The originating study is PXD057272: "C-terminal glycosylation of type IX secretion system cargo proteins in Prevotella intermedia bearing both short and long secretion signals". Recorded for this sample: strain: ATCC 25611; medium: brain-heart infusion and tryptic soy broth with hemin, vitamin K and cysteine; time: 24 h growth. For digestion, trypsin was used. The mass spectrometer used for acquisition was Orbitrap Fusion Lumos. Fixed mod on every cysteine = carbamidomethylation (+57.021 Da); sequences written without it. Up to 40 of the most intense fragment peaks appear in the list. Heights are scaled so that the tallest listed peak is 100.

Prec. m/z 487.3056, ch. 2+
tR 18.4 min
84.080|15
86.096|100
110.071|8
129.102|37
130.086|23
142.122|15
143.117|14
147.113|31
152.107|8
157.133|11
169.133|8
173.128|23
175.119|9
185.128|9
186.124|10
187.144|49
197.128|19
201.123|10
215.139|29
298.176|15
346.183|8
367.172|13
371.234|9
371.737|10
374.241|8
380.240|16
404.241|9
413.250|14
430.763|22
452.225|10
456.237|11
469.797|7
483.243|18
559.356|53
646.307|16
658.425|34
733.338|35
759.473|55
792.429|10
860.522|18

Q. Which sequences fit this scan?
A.
  LTTVGKQVK 99%

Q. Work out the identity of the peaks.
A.
y1+ +K: 147.113
y3+ +QV: 374.241
y5+ +GK: 559.356
y6+ +V: 658.425
y7+ +T: 759.473
y7++: 380.240
y8+ +T: 860.522
y8++: 430.763
b2+ +LT: 215.139
y1-H2O+: 129.102
y1-NH3+: 130.086
y7-H2O++: 371.234
b2-H2O+: 197.128
b3-H2O+: 298.176
a2+: 187.144
int. TV-CO: 173.128
int. GK: 186.124
int. TV: 201.123
int. VGKQ: 413.250
imm K-NH3: 84.080
imm L/I: 86.096

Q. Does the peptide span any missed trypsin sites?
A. Missed cleavages: 1; C-terminal to K6.

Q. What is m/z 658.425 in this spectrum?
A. m/z 658.425 corresponds to y6+, i.e. the last 6 residues (VGKQVK), charge 1+.

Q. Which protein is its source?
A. Hemin-binding protein (CTM58_03705, A0A2M8TTK8), residues 337 to 345 (not unique: other genes encoding it, 13).

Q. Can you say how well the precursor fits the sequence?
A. Against the calculated m/z of 487.3057, the error is -0.1 ppm.